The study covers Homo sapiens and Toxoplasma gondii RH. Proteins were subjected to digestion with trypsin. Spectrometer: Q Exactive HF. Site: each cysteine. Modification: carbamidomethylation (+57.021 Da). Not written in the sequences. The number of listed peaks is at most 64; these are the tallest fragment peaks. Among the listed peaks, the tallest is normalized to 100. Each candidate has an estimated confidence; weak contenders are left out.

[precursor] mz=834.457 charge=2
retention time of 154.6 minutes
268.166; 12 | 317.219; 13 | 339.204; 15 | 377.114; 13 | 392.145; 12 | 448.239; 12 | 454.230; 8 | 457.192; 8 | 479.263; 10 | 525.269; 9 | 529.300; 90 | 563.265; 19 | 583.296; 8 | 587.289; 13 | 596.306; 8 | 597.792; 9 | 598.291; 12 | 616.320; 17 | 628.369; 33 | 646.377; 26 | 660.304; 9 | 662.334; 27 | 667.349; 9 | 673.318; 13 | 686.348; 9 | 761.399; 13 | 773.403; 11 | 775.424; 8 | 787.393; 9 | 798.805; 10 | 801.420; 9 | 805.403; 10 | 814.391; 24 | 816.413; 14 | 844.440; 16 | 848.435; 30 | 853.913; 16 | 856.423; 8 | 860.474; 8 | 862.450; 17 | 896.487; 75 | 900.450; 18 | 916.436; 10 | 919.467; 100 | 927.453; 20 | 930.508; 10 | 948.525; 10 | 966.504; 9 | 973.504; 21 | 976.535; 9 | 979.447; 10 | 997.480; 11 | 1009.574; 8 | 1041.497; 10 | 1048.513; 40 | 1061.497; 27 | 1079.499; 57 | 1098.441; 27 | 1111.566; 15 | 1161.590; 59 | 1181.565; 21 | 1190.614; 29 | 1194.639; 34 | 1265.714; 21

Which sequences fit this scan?
1. APVAAGEAM[Oxidation]LIVPDLGK [confident]

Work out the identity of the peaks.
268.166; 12 b3 | 317.219; 13 y3 | 339.204; 15 b4 | 377.114; 13 none | 392.145; 12 none | 448.239; 12 none | 454.230; 8 none | 457.192; 8 none | 479.263; 10 none | 525.269; 9 none | 529.300; 90 y5 | 563.265; 19 none | 583.296; 8 none | 587.289; 13 none | 596.306; 8 b7 | 597.792; 9 none | 598.291; 12 none | 616.320; 17 none | 628.369; 33 y6 | 646.377; 26 none | 660.304; 9 none | 662.334; 27 none | 667.349; 9 b8 | 673.318; 13 none | 686.348; 9 none | 761.399; 13 none | 773.403; 11 none | 775.424; 8 none | 787.393; 9 none | 798.805; 10 none | 801.420; 9 none | 805.403; 10 none | 814.391; 24 none | 816.413; 14 none | 844.440; 16 none | 848.435; 30 none | 853.913; 16 none | 856.423; 8 none | 860.474; 8 none | 862.450; 17 none | 896.487; 75 none | 900.450; 18 none | 916.436; 10 none | 919.467; 100 none | 927.453; 20 none | 930.508; 10 none | 948.525; 10 none | 966.504; 9 none | 973.504; 21 none | 976.535; 9 none | 979.447; 10 none | 997.480; 11 none | 1009.574; 8 none | 1041.497; 10 none | 1048.513; 40 none | 1061.497; 27 none | 1079.499; 57 none | 1098.441; 27 none | 1111.566; 15 none | 1161.590; 59 none | 1181.565; 21 none | 1190.614; 29 none | 1194.639; 34 none | 1265.714; 21 y13-64